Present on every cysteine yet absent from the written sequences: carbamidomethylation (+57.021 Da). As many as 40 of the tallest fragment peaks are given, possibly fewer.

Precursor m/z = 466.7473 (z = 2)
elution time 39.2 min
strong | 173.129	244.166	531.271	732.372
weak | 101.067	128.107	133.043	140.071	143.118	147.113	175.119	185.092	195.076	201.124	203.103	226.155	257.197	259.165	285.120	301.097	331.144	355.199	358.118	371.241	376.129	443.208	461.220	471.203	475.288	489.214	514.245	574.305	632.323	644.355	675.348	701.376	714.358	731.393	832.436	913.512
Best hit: TVGTCGIPK
Reliability: confident
Runners-up: none in contention
Elemental formula: C39H69N11O13S | Error: +0.4 ppm | Cleavages seen: 5 of 8 | Protein: Uncharacterized protein (g.10004, A0A1B6F503) | Residues: 39-47 | Precursor neutral mass: 931.480 Da | Order taken from the database: T1-V2, C5-I7
Assignments: 133.043 -> imm C(cam) | 147.113 -> y1 | 173.129 -> a2 | 201.124 -> b2 | 226.155 -> y2-H2O | 244.166 -> y2 | 331.144 -> int(CGI) | 376.129 -> int(GTCG) | 574.305 -> y5 | 675.348 -> y6 | 714.358 -> y7-H2O | 732.372 -> y7

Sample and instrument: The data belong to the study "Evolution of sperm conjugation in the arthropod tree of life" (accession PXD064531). Digested with trypsin. The experiment used Orbitrap Fusion Lumos as its mass spectrometer.